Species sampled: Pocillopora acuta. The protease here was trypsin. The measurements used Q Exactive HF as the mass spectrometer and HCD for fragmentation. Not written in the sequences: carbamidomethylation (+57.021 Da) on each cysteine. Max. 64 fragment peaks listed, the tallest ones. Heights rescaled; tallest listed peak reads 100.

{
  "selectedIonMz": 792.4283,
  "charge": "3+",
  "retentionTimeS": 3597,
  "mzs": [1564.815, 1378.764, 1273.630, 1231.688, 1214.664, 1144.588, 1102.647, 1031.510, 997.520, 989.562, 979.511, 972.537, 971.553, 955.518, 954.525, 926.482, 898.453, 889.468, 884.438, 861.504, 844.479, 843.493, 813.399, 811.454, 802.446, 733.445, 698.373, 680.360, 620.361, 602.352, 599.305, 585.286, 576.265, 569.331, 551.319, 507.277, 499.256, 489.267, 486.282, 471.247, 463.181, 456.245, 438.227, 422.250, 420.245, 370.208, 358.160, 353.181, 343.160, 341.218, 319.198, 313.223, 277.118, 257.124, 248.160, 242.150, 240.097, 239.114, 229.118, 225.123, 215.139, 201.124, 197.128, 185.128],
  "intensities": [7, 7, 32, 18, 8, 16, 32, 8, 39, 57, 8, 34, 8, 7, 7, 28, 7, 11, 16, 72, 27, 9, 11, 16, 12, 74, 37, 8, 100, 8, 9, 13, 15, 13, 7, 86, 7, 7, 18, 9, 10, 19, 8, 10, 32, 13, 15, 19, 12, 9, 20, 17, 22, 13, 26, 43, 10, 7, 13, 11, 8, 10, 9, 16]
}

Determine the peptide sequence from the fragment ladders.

For the precursor at m/z 792.4283 in charge state 3+, the neutral mass is 2374.263 Da.

In the y series, reading runs from the C-terminus and begins at water plus a proton (19.018):
y2 248.160: +229.142 = a mass that would fit K + T
y3 319.198: +71.038 = A
y4 420.245: +101.047 = T
y5 507.277: +87.032 = S
y6 620.361: +113.084 = L/I
y7 733.445: +113.084 = L/I
y8 861.504: +128.059 = Q
y9 989.562: +128.058 = Q
y10 1102.647: +113.085 = L/I
y11 1231.688: +129.041 = E
y12 1378.764: +147.076 = F
y14 1564.815: +186.051 = a mass that would fit A + D, or E + G
How far from the last y ion to MH+? 810.46 = a gap, left open

Start at 1.007 (a proton) and follow the b series from the N-terminus:
b2 185.128: +184.121 = a mass that would fit A + L/I
b3 242.150: +57.022 = G
b4 341.218: +99.068 = V
b5 456.245: +115.027 = D
b6 569.331: +113.086 = L/I
b7 698.373: +129.042 = E
b8 811.454: +113.081 = L/I
b9 926.482: +115.028 = D
b10 997.520: +71.038 = A
b11 1144.588: +147.068 = F
b12 1273.630: +129.042 = E

Sequence with mass gaps: [gap 184.121]GVDLELDAFELQQLLSTA[gap 229.142]. Each L may be isoleucine.

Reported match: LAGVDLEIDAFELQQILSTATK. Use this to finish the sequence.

The gap of 184.121 is LA, calculated 184.121.
The gap of 229.142 is TK, calculated 229.143.
The peptide's calculated mass is 2374.263 Da.

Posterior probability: 99%
Peak annotations:
y2	248.160
y3	319.198
y4	420.245
y5	507.277
y6	620.361
y7	733.445
y8	861.504
y9	989.562
y10	1102.647
y11	1231.688
y12	1378.764
y14	1564.815
b2	185.128
b3	242.150
b4	341.218
b5	456.245
b6	569.331
b7	698.373
b8	811.454
b9	926.482
b10	997.520
b11	1144.588
b12	1273.630
y5-H2O	489.267
y6-H2O	602.352
y8-H2O	843.493
y8-NH3	844.479
y8-H2O 2+	422.250
y9-H2O	971.553
y9-NH3	972.537
y9-H2O 2+	486.282
y11-NH3	1214.664
b6-H2O	551.319
b7-H2O	680.360
b10-H2O	979.511
a4	313.223
int. LS	201.124
int. DL	229.118
int. QQ	257.124
int. FE	277.118
int. AGVD	343.160
int. DLE	358.160
int. LQQ	370.208
int. DAFE	463.181
int. DLEI	471.247